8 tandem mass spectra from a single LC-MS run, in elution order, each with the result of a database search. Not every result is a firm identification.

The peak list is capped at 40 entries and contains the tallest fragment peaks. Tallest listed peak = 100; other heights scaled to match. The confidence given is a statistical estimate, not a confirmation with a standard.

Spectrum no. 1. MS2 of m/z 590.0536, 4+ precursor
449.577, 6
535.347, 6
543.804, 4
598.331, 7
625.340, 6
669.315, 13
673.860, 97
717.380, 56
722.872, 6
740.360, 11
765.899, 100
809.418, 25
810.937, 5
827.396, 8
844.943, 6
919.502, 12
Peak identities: [(919.502, "y8"), (625.340, "y11(2+)"), (673.860, "y12(2+)"), (449.577, "y12(3+)"), (717.380, "y13(2+)"), (765.899, "y14(2+)"), (809.418, "y15(2+)"), (844.943, "y16(2+)"), (669.315, "b7"), (740.360, "b8"), (827.396, "b9")]
Top candidate: PKEDGAAASPSPSSRPASVVQYR (fairly confident)
Modified residues: none

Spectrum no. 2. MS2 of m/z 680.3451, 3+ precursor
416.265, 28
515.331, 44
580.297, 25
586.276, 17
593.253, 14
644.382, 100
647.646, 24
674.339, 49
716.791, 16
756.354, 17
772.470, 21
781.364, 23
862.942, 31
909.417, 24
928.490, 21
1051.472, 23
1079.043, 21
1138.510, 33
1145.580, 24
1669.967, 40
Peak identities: [(416.265, "y3"), (515.331, "y4"), (644.382, "y5"), (772.470, "y6"), (1145.580, "y9"), (862.942, "y14(2+)"), (781.364, "b7"), (1138.510, "b10"), (674.339, "parent-H2O(3+)")]
Top candidate: VNTH[+57.0215]ASNLEDEKEVLQR (leaning)

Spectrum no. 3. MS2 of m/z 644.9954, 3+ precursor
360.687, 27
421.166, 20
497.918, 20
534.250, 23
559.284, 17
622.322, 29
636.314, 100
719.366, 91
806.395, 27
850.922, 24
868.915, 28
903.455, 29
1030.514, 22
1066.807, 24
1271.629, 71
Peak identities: [(622.322, "y6"), (719.366, "y7"), (806.395, "y8"), (903.455, "y9"), (1271.629, "y13"), (636.314, "y13(2+)"), (421.166, "b3"), (534.250, "b4"), (1030.514, "b9")]
Top candidate: YE[+14.0157]NLKPPSSPSPTASSTR (doubtful); or YENLK[+14.0157]PPSSPSPTASSTR (doubtful)
The site of the modification is ambiguous.

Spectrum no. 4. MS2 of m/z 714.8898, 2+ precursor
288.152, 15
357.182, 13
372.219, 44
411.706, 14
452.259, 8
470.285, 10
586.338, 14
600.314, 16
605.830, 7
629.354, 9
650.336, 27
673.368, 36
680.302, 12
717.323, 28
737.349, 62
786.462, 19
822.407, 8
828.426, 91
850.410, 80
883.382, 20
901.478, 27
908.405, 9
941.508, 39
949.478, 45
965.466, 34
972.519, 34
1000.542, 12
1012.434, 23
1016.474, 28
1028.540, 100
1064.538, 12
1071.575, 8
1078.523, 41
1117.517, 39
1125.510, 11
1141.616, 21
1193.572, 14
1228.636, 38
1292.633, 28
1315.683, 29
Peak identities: [(372.219, "y3"), (600.314, "y5"), (828.426, "y7"), (941.508, "y8"), (1028.540, "y9"), (1141.616, "y10"), (1228.636, "y11"), (1315.683, "y12"), (288.152, "b3"), (605.830, "y11-H2O(2+)")]
Top candidate: ISSLSILDNNPQK (confident)
Modified residues: none

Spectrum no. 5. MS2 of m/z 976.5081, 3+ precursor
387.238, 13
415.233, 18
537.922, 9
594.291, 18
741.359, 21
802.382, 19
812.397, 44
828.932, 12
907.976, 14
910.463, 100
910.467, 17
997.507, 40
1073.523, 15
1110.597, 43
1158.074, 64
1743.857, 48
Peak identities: [(594.291, "y5"), (741.359, "y6"), (812.397, "y7"), (997.507, "y8"), (1110.597, "y9"), (828.932, "y14(2+)"), (1158.074, "y22(2+)"), (910.463, "y26(3+)"), (415.233, "int. PGFL")]
Top candidate: VVPGFLGGSADLASSNMTLLK[+57.0215]AFGDFQK (tentative)

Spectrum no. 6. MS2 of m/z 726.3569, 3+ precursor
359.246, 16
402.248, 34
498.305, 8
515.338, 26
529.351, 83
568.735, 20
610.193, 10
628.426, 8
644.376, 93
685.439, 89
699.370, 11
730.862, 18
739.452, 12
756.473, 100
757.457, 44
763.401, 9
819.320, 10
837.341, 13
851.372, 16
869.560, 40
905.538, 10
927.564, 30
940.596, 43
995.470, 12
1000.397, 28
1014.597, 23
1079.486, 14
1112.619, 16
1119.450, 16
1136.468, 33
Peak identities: [(359.246, "y3"), (529.351, "y5"), (644.376, "y6"), (757.457, "y7"), (927.564, "y9"), (1014.597, "y10"), (837.341, "b8"), (1000.397, "b9"), (739.452, "y7-H2O"), (995.470, "y18-NH3(2+)"), (819.320, "b8-H2O")]
Top candidate: GINEDGINYYSGLIDGLIAR with an aluminium ion in place of three protons (+23.958 Da) (unlocalised) (tentative)

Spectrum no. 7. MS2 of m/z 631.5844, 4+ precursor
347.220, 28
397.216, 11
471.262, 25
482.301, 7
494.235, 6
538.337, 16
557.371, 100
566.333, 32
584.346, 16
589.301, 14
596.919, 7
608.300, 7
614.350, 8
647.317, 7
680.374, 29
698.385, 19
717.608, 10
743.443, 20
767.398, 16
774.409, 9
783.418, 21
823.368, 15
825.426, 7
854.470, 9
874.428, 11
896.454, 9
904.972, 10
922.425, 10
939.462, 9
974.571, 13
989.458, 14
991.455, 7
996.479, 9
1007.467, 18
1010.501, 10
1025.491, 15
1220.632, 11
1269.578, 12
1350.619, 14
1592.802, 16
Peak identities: [(557.371, "y5"), (743.443, "y6"), (896.454, "y7"), (1025.491, "y8"), (783.418, "y13(2+)"), (471.262, "b5"), (584.346, "b6"), (698.385, "b7"), (1220.632, "y10-NH3"), (774.409, "y13-H2O(2+)"), (904.972, "y15-NH3(2+)"), (397.216, "b4-NH3"), (566.333, "b6-H2O"), (680.374, "b7-H2O"), (589.301, "int. PYSIQ")]
Top candidate: QTLAGLNPYSIQLVEEWPLISK plus an aluminium ion in place of three protons (+23.958 Da), site not determined (tentative)

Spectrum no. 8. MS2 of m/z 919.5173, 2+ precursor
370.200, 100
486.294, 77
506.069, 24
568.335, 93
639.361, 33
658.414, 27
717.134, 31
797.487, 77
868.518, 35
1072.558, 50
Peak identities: [(486.294, "y4"), (797.487, "y7"), (868.518, "y8"), (370.200, "b3"), (568.335, "b5")]
Top candidate: [+27.9949]-IVEVVAETTAPLTPIEK (tentative)

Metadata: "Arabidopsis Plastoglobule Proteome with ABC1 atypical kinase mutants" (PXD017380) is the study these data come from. The sample derives from Arabidopsis thaliana. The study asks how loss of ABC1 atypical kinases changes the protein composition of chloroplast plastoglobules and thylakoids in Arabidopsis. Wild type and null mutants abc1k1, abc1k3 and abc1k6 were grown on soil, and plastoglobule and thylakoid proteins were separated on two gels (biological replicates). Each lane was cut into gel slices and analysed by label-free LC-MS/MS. Recorded for this sample: strain: Col-0; time: 2.5 weeks growth; medium: soil, 16 hour photoperiod. Protease used: trypsin. These spectra were measured on Q Exactive.